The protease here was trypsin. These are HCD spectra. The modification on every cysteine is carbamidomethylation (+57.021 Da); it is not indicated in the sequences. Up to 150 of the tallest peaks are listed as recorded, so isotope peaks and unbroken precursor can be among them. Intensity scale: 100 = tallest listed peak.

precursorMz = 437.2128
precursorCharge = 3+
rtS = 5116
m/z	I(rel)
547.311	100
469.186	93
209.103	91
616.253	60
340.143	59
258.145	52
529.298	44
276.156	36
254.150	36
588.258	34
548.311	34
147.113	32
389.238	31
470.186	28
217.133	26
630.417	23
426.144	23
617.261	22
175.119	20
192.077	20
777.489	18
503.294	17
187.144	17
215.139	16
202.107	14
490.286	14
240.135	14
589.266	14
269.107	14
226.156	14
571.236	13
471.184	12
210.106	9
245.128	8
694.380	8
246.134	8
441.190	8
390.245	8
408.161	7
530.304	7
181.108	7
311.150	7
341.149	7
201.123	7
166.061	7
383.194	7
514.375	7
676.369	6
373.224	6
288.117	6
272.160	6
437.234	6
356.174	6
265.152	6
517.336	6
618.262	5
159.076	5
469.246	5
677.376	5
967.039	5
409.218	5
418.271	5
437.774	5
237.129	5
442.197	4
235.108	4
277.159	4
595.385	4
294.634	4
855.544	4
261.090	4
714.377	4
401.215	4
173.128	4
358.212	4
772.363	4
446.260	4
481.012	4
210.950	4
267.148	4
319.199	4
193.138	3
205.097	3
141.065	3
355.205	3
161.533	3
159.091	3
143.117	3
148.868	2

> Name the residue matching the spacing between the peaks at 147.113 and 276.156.
Here the gap is 129.043, a match for glutamate (E) with its residue mass of 129.043.

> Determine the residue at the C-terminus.
K, lysine.

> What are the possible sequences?
AHMEFFGTIEK - very strong

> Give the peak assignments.
internal GT-H2O at 141.065; y(1) at 147.113; internal GT at 159.076; a(2) at 181.108; internal TI-CO at 187.144; internal FG at 205.097; b(2) at 209.103; b(2) isotope at 210.106; internal TI at 215.139; internal GTI-H2O at 254.150; y(2)-H2O at 258.145; internal ME at 261.090; y(5)-H2O++ at 265.152; internal HM at 269.107; internal GTI at 272.160; y(2) at 276.156; y(2) isotope at 277.159; b(3) at 340.143; b(3) isotope at 341.149; y(3) at 389.238; y(3) isotope at 390.245; internal MEF at 408.161; a(4) at 441.190; a(4) isotope at 442.197; b(4) at 469.186; b(4) isotope at 470.186; y(4) at 490.286; y(5)-H2O at 529.298; y(5)-H2O isotope at 530.304; y(5) at 547.311; y(5) isotope at 548.311; a(5) at 588.258; a(5) isotope at 589.266; b(5) at 616.253; b(5) isotope at 617.261; b(5) 2nd isotope at 618.262; y(6)-H2O at 676.369; y(6)-H2O isotope at 677.376; y(6) at 694.380